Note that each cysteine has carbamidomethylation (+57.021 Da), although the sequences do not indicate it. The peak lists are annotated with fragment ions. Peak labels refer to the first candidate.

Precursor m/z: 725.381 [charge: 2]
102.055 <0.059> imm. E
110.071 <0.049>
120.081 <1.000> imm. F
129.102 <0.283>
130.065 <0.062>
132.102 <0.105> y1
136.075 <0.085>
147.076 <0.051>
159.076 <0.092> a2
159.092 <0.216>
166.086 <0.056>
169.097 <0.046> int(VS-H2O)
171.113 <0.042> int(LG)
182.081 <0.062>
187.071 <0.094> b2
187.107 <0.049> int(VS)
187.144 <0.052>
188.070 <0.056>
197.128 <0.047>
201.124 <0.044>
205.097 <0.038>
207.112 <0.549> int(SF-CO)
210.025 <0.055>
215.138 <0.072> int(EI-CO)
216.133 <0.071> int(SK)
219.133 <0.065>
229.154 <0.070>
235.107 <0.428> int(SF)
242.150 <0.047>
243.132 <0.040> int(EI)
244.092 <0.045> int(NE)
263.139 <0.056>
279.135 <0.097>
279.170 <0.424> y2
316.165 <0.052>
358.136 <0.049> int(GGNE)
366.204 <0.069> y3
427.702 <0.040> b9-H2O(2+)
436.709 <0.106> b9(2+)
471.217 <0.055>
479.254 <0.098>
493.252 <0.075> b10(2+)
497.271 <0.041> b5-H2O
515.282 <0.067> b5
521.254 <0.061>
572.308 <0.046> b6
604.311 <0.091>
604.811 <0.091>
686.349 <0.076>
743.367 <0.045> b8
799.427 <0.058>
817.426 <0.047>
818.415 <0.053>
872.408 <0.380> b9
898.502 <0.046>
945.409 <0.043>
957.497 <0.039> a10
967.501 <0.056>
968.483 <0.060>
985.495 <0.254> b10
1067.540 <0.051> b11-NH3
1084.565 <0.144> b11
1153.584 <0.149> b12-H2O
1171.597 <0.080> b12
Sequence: GESKLGGNEIVSFL
Probability correct: 0.99
Lower-ranked matches: none
Modified residues: none; Molecular formula: C64H104N16O22; Theoretical neutral mass: 1448.7511 Da; Share of listed intensity explained: 67%; Protein: Dolichol-phosphate mannosyltransferase subunit 1 (DPM1, O60762); Protein's organism: Homo sapiens

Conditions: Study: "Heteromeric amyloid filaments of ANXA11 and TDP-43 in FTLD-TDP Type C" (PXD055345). Source organism: Homo sapiens. Sample details: material: prefrontal cortex, sarkosyl-insoluble filament extract; clinical group: FTLD-TDP type C; extract: sarkosyl-insoluble, chymotrypsin digest; fraction: 4. The sample was digested using chymotrypsin. MS/MS on Q Exactive Plus, fragmentation by HCD.